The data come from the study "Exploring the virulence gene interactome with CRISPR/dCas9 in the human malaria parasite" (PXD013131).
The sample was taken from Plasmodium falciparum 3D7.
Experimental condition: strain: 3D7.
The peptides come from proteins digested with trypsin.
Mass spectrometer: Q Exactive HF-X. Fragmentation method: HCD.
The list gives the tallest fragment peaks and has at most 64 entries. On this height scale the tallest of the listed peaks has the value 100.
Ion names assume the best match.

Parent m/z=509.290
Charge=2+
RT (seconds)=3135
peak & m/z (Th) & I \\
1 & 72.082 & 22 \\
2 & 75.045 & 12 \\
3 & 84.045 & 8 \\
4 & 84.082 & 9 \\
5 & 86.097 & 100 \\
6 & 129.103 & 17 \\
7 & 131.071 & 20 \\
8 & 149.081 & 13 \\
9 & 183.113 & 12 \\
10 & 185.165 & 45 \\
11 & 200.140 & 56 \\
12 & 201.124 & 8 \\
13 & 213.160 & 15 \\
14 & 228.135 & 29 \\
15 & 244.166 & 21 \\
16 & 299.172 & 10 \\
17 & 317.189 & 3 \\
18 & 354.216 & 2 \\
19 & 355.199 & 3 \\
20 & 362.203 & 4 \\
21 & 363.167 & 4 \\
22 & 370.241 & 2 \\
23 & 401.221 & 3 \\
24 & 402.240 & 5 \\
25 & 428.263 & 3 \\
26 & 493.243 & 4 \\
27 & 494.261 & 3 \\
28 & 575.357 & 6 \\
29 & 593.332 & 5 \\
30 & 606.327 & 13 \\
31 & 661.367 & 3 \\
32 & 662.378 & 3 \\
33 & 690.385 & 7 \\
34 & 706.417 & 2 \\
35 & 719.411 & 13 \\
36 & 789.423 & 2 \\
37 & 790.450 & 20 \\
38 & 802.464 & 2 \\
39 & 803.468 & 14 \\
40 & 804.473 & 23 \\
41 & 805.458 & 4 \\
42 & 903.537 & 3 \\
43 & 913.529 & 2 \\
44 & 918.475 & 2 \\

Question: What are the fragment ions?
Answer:
y2 +PK 244.166
y5 +SFQ 606.327
y6 +L 719.411
y7 +A 790.450
y8 +L 903.537
b2 +NL 228.135
b3 +A 299.172
y1-H2O 129.103
y3-H2O 354.216
y3-NH3 355.199
a2 200.140
int LS-H2O 183.113
int LS 201.124
int SFQ 363.167
Q-NH3 immonium 84.045
K-NH3 immonium 84.082
L/I immonium 86.097

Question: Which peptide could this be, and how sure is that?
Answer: NLALSFQPK
Chance of being right: 0.99